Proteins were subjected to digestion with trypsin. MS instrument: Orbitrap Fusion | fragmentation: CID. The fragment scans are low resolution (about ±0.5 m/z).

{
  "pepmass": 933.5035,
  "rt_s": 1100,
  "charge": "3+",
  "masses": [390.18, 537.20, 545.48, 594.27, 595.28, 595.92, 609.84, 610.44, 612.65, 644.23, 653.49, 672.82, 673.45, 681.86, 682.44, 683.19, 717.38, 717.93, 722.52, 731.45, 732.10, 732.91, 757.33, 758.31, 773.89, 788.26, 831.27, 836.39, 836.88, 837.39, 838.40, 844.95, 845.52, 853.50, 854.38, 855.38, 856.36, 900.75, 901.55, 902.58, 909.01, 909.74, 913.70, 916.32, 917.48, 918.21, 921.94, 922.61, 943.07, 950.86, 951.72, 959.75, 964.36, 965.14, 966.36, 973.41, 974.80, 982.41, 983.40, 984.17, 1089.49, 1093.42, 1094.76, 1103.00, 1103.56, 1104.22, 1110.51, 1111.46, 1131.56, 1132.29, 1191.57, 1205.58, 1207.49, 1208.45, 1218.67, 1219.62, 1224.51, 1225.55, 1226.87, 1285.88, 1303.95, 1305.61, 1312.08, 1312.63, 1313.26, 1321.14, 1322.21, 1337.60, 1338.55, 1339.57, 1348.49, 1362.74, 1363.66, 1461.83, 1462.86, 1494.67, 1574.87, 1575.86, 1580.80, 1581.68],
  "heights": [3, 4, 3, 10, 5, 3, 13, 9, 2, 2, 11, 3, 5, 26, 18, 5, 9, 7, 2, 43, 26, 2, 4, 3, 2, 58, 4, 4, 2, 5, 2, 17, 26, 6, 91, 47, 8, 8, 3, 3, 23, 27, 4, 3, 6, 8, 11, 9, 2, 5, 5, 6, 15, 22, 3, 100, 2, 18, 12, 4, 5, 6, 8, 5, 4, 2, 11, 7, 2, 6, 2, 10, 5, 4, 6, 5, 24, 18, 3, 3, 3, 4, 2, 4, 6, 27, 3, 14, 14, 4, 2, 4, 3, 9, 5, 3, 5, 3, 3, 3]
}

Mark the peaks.
y3 (390.18); y4 (537.20); y5 (594.27); y5+i (595.28); b8²⁺ (609.84); b9²⁺ (653.49); a3 (673.45); b10²⁺ (681.86); b11²⁺ (731.45); y6 (757.33); b12²⁺ (788.26); b13²⁺ (844.95); y7 (854.38); b14²⁺ (909.01); b15²⁺ (973.41); y8 (982.41); y8+i (983.40); y9-NH3 (1093.42); b17²⁺ (1103.00); y9 (1110.51); y9+i (1111.46); b18²⁺ (1131.56); b19²⁺ (1205.58); y10-NH3 (1207.49); y10-NH3+i (1208.45); b8 (1218.67); b8+i (1219.62); y10 (1224.51); y10+i (1225.55); b9 (1305.61); b21²⁺ (1312.63); y11 (1337.60); y11+i (1338.55); b10 (1362.74); b10+i (1363.66); b11 (1461.83); b11+i (1462.86); b12 (1574.87); b12+i (1575.86); y14 (1580.80); y14+i (1581.68)

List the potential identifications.
* [TMT6plex]-GK[TMT6plex]GTVSTESGVLNQQPYGFNTR, probability 0.99